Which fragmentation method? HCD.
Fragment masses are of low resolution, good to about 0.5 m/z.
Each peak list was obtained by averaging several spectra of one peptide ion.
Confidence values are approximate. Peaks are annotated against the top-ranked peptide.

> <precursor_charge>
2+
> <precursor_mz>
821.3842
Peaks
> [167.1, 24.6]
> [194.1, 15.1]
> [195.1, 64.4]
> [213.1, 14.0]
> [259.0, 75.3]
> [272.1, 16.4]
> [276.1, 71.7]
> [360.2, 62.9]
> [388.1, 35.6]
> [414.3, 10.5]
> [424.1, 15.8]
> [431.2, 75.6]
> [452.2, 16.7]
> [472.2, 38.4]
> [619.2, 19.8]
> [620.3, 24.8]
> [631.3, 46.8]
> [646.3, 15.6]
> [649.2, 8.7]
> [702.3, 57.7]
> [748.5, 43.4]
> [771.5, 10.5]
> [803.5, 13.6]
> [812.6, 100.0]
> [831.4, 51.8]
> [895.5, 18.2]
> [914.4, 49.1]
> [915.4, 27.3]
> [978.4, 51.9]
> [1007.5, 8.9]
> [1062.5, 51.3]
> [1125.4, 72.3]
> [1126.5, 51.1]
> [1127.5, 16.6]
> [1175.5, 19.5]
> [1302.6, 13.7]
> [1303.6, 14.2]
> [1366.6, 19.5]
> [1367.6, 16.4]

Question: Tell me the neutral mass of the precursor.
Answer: Multiplying (m/z − 1.00728) by 2 gives a neutral mass of 1640.754 Da.

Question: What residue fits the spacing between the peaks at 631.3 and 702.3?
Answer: It works out to 71.0, which fits alanine (A) (residue mass 71.0).

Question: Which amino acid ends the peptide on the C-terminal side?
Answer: K, that is, lysine.

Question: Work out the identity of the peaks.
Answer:
259.0  b2-NH3
276.1  b2
360.2  y4
414.3  y5-NH3
431.2  y5
620.3  y12++
631.3  y7
646.3  b5-H2O
702.3  y8
812.6  precursor-H2O++
831.4  y9
978.4  y10
1125.4  y11
1126.5  y11 13C
1366.6  y13
1367.6  y13 13C

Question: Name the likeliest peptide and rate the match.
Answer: QM(ox)QLFM(ox)EAAEAGGVK (99%)

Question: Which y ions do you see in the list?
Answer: y4, y5, y7, y8, y9, y10, y11, y12 and y13.